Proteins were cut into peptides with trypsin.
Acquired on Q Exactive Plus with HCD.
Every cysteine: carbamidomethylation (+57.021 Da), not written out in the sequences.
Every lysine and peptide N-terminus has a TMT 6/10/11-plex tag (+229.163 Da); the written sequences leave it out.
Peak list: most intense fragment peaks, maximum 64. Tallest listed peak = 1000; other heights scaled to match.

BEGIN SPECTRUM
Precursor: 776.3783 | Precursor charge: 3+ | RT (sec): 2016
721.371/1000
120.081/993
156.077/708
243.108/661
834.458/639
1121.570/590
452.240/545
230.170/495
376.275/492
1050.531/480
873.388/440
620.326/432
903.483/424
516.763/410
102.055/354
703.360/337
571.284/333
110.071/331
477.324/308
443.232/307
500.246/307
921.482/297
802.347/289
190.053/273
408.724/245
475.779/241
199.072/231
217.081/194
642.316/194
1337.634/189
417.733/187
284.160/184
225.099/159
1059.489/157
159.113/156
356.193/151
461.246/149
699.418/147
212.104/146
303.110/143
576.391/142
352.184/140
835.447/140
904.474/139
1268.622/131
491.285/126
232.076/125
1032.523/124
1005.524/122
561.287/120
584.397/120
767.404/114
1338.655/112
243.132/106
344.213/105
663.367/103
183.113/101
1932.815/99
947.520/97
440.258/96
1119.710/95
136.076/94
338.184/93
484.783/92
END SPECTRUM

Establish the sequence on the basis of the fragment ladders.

The precursor at m/z 776.3783 with charge 3+ has a neutral mass of 2326.113 Da.

From a start of water plus a proton (19.018), the y ions read from the C-terminal end:
y1 156.077: +137.059 = H
y2 243.108: +87.031 = S
y3 356.193: +113.085 = L/I
y5 500.246: +144.053 = a mass that would fit G + S
y6 571.284: +71.038 = A
y7 642.316: +71.032 = A
y8 802.347: +160.031 = C(+57.02)
y9 873.388: +71.041 = A
y11 1059.489: +186.101 = a mass that would fit S + V
From the last y ion up to MH+: 1267.63 = an unassigned stretch

Starting from a proton (1.007), the b series reads from the N-terminus:
b1 344.213: +343.206 = N with the terminal +229.16
b2 491.285: +147.072 = F
b3 620.326: +129.041 = E
b4 721.371: +101.045 = T
b5 834.458: +113.087 = L/I
b6 921.482: +87.024 = S
b7 1050.531: +129.049 = E
b8 1121.570: +71.039 = A

b 1121.570 plus y 1059.489 differs from the neutral mass plus two protons by 147.07 = F

Together the steps give NFETLSEAF<186.101>ACAA<144.053>LSH, with each open stretch written as its mass. I and L are not distinguished.

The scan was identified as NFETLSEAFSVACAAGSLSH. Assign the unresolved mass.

186.101: SV, 186.100 by calculation
144.053: GS, 144.053 by calculation
Whole peptide: calculated 2326.110 Da, measured 2326.113.

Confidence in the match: confident
Peak annotations:
| m/z | ion |
|---|---|
| 102.06 | imm E |
| 110.07 | imm H |
| 120.08 | imm F |
| 156.08 | y1 |
| 199.07 | internal SE-H2O |
| 217.08 | internal SE |
| 225.10 | y2-H2O |
| 230.17 | intact tag |
| 232.08 | internal AC |
| 243.11 | y2 |
| 303.11 | internal ACA |
| 338.18 | y3-H2O |
| 344.21 | b1 |
| 356.19 | y3 |
| 491.29 | b2 |
| 500.25 | y5 |
| 571.28 | y6 |
| 620.33 | b3 |
| 642.32 | y7 |
| 703.36 | b4-H2O |
| 721.37 | b4 |
| 802.35 | y8 |
| 834.46 | b5 |
| 873.39 | y9 |
| 903.48 | b6-H2O |
| 921.48 | b6 |
| 1032.52 | b7-H2O |
| 1050.53 | b7 |
| 1059.49 | y11 |
| 1121.57 | b8 |
| 1338.66 | b10-NH3 |